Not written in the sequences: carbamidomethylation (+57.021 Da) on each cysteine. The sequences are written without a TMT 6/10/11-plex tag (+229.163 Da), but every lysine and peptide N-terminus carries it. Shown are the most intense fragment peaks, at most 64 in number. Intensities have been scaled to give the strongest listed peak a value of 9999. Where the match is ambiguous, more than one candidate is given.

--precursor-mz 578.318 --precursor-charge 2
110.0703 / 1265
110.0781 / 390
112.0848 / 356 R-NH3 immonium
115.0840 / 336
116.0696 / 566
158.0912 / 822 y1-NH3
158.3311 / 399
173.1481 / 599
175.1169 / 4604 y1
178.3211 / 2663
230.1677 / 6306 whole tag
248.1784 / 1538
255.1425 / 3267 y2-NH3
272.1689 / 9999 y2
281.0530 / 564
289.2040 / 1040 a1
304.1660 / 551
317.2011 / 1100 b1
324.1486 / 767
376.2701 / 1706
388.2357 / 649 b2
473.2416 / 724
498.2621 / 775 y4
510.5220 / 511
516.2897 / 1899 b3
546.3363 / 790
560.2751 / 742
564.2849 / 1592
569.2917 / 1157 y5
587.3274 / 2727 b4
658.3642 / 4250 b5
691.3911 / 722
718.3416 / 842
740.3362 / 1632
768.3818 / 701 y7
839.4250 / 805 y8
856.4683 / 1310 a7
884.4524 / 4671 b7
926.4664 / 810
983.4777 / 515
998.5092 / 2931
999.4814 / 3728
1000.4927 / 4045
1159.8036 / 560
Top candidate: SAQAAPEPR
Reliability: confident, 99%
Calculated monoisotopic mass: 1154.6247 Da | Intensity explained: 60% | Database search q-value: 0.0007 | Observed mass: 1154.621 Da | Order not shown by the fragments: P6-E7

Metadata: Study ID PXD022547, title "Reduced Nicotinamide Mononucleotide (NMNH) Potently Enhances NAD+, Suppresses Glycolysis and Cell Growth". The sample comes from Homo sapiens. The digestion used trypsin. Note that the data were acquired on Orbitrap Fusion Lumos with HCD fragmentation.